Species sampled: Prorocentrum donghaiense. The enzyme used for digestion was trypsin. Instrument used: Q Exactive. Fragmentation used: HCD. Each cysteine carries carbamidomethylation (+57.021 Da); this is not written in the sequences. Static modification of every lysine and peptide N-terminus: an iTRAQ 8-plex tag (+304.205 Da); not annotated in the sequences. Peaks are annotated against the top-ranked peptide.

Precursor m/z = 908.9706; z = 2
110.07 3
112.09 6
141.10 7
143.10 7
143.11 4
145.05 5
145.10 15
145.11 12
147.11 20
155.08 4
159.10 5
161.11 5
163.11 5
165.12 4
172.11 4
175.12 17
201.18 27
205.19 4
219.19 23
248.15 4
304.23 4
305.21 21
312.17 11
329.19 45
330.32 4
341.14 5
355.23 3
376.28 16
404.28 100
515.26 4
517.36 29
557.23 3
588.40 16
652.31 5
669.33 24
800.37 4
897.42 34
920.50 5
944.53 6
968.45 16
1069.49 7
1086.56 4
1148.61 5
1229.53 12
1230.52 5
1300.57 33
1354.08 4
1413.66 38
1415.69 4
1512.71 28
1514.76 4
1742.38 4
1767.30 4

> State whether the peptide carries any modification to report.
Modifications to report: none.

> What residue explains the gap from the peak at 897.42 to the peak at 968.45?
It works out to 71.03, which fits alanine (A) (residue mass 71.04).

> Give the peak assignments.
{"imm(R-NH3)": 112.09, "internal PG": 155.08, "y1": 175.12, "intact tag": 305.21, "y3-NH3": 312.17, "y3": 329.19, "internal PGGE": 341.14, "a1": 376.28, "b1": 404.28, "y5": 515.26, "b2": 517.36, "b3": 588.40, "y7-NH3": 652.31, "y7": 669.33, "y8": 800.37, "y9": 897.42, "b6": 920.50, "y10": 968.45, "y11": 1069.49, "b8": 1148.61, "y12": 1229.53, "y13": 1300.57, "y14": 1413.66}

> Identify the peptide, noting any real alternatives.
VIACTAPMPGGEPGR (99%)